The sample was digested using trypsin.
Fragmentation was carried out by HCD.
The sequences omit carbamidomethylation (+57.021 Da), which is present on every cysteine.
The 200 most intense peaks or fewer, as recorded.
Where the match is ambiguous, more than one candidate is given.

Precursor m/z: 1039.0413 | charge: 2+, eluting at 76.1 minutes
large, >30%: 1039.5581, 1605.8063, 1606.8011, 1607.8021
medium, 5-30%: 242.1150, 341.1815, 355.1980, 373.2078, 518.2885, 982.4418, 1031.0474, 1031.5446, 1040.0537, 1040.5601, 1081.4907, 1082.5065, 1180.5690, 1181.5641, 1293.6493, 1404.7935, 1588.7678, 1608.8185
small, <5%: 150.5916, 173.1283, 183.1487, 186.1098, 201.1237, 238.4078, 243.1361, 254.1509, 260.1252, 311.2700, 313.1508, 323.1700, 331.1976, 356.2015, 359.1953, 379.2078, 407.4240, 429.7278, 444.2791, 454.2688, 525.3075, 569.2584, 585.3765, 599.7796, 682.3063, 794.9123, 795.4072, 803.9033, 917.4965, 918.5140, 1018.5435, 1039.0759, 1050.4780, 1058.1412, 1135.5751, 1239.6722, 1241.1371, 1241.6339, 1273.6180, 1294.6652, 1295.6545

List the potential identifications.
LSATVPNTIVVNWSSEFGR
Assignment confidence: confident

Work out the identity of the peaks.
173.1283 (a2), 201.1237 (b2), 242.1150 (internal-SAT-H2O), 254.1509 (b3-H2O), 260.1252 (internal-SAT), 313.1508 (internal-PNT), 355.1980 (b4-H2O), 356.2015 (b4-H2O M+1), 373.2078 (b4), 379.2078 (y3), 454.2688 (b5-H2O), 682.3063 (y6), 982.4418 (y8), 1081.4907 (y9), 1180.5690 (y10), 1181.5641 (y10 M+1), 1293.6493 (y11), 1588.7678 (y14-NH3), 1605.8063 (y14), 1606.8011 (y14 M+1), 1607.8021 (y14 M+2), 1608.8185 (y14 M+3)